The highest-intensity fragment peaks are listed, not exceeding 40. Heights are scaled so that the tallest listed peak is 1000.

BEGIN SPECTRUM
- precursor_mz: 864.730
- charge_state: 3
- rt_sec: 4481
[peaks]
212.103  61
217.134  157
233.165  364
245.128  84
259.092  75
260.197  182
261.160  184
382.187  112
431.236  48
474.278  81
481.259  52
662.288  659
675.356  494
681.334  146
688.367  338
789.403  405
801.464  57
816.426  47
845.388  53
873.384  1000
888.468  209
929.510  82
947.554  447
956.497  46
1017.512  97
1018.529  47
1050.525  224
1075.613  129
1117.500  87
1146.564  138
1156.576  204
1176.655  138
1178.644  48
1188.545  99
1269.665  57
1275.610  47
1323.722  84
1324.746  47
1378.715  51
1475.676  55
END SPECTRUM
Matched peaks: 212.103 (internal PN), 217.134 (internal PF-28), 245.128 (internal PF), 259.092 (internal EE), 431.236 (y4), 662.288 (b5), 675.356 (y6), 789.403 (y7), 845.388 (a7), 873.384 (b7), 888.468 (y8), 1017.512 (y9), 1117.500 (b9), 1146.564 (y10), 1188.545 (b10), 1275.610 (y11), 1475.676 (y13)
First choice: [Acetyl]-ANRYDPNPFAEEEEVNPFANAR
How sure: high, 99%
Close rivals: none
Elemental formula: C113H162N32O39; Intensity explained: 54%; Cleavages seen: 11 of 21; Measured neutral mass: 2591.168 Da; Stretches of unproven order: A1-D5, P6-N7, P8-F9, P17-F18, A19-R22

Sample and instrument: The sample comes from Arabidopsis thaliana. Recorded for this sample: strain: Col-0; material: roots; treatment: naphthyl acetic acid; dose: 5 µM; time: 3 days after treatment (17 days growth); medium: 0.3x Murashige and Skoog, 1% sucrose, liquid; extract: anti-GFP co-immunoprecipitation of crosslinked microsomes. Protease used: trypsin. Recorded on Q Exactive.